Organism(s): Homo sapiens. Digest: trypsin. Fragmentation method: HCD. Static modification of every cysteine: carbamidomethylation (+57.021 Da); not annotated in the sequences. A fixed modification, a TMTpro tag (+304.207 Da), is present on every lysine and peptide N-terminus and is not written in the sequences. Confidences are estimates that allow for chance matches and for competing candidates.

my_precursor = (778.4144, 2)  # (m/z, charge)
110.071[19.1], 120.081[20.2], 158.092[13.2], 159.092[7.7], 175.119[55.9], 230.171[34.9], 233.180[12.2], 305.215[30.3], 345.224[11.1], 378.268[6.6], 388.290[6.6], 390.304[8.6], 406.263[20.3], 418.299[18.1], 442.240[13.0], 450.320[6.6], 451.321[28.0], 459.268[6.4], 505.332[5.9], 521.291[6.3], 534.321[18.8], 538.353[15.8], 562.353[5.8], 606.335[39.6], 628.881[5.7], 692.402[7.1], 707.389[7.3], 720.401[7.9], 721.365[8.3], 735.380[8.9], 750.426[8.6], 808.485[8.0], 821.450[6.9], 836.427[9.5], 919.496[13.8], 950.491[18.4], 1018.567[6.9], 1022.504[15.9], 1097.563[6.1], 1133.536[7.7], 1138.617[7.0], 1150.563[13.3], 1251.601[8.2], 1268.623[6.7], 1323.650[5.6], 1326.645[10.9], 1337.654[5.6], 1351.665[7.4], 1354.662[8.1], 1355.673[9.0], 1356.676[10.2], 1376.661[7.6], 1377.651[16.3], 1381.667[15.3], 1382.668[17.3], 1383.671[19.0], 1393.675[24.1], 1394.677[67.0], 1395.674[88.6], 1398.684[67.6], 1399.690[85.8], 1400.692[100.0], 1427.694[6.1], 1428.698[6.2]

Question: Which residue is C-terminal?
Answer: The residue is arginine (R).

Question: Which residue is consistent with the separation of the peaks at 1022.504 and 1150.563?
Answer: The spacing comes out at 128.059. That corresponds to glutamine (Q), residue mass 128.059.

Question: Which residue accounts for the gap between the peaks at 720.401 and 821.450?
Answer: Observed 101.049, residue mass 101.048, matched to threonine (T).

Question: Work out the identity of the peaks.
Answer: 175.12 [y1 +R], 345.22 [y3 +GI], 459.27 [y4 +N], 606.34 [y5 +F], 735.38 [y6 +E], 836.43 [y7 +T], 1022.50 [y8 +W], 1150.56 [y9 +Q], 406.26 [b1 +T], 534.32 [b2 +Q], 720.40 [b3 +W], 821.45 [b4 +T], 950.49 [b5 +E], 1097.56 [b6 +F], 1268.62 [b8 +NG], 158.09 [y1-NH3], 442.24 [y4-NH3], 1133.54 [y9-NH3], 1251.60 [b8-NH3], 378.27 [a1], 692.40 [a3], 120.08 [F immonium], 159.09 [W immonium], 305.22 [cleaved tag]

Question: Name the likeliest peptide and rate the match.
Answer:
1. TQWTEFNGIR [99%]

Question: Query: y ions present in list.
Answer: y1, y3, y4, y5, y6, y7, y8 and y9.

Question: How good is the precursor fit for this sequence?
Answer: Calculated m/z 778.4130 implies an error of +1.7 ppm.